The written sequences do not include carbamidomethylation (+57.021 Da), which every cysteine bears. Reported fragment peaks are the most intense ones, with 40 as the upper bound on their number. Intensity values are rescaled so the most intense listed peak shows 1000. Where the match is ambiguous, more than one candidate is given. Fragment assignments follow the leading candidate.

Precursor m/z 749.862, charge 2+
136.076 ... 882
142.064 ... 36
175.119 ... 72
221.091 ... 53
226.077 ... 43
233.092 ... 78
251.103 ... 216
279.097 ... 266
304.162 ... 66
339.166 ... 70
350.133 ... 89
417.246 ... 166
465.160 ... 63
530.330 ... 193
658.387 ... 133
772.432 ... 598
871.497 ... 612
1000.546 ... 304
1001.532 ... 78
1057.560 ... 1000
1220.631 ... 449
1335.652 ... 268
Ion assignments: 175.119 is y1 +R; 304.162 is y2 +E; 417.246 is y3 +L; 530.330 is y4 +L; 658.387 is y5 +Q; 772.432 is y6 +N; 871.497 is y7 +V; 1000.546 is y8 +E; 1057.560 is y9 +G; 1220.631 is y10 +Y; 1335.652 is y11 +D; 279.097 is b2 +YD; 251.103 is a2; 221.091 is int. YG; 350.133 is int. YGE; 465.160 is int. DYGE; 136.076 is imm(Y)
Best candidate: YDYGEVNQLLER (confident, 99%)
Mods: none
Intensity explained: 95%
Measured neutral mass: 1497.709 Da
Cleavage: one end was not made by the enzyme
Stretches of unproven order: none

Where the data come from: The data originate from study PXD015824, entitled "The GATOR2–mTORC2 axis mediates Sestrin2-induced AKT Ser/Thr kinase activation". Sample origin: Homo sapiens. Conditions of this sample: strain: HepG2; material: cell lysate; extract: anti-Flag pull-down; time: 24 h after adenovirus. Digested with trypsin. The peptide ions were fragmented by HCD; the mass spectrometer was Orbitrap Fusion.